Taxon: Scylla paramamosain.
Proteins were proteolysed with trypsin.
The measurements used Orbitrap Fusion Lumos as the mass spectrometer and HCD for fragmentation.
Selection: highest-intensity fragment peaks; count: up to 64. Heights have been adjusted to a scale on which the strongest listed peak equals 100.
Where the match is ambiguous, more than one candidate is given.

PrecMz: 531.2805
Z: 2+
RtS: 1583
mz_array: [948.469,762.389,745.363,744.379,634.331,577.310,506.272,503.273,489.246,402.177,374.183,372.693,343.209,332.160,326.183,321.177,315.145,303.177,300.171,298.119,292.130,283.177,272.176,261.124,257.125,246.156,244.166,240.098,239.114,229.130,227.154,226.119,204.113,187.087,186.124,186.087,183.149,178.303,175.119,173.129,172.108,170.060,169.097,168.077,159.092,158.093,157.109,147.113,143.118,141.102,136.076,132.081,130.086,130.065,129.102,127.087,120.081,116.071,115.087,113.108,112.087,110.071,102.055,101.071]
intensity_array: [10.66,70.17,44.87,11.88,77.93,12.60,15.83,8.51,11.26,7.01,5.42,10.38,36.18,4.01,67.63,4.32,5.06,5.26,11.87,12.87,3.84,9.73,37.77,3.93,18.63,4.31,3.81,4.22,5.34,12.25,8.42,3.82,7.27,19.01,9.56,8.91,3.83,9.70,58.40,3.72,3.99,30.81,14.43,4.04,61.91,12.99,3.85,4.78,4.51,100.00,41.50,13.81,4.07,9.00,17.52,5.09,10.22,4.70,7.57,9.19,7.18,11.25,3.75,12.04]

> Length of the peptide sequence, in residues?
9 residues in total.

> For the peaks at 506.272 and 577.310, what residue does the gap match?
Observed 71.038, residue mass 71.037, matched to alanine (A).

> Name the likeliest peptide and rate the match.
IWQGAYPAR (prob. 99%)

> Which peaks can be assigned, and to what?
y1 at 175.119, y2 at 246.156, y3 at 343.209, y4 at 506.272, y5 at 577.310, y6 at 634.331, y7 at 762.389, y8 at 948.469, b2 at 300.171, y1-H2O at 157.109, y1-NH3 at 158.093, y2-NH3 at 229.130, y3-NH3 at 326.183, y4-NH3 at 489.246, y7-NH3 at 745.363, a2 at 272.176, int. PA-CO at 141.102, int. PA at 169.097, int. QG at 186.087, int. QGA at 257.125, int. YP at 261.124, int. GAY at 292.130, int. WQ at 315.145, int. AYP at 332.160, immonium Q at 101.071, immonium R-NH3 at 112.087, immonium Y at 136.076, immonium W at 159.092

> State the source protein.
Transglutaminase-like domain-containing protein (O3P69_012822, A0AAW0TQQ7), residues 320 to 328 (other genes whose proteins hold it: 1).

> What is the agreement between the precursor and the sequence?
The theoretical value, m/z 531.2800, yields a relative error of +1.0 ppm.

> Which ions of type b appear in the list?
b2.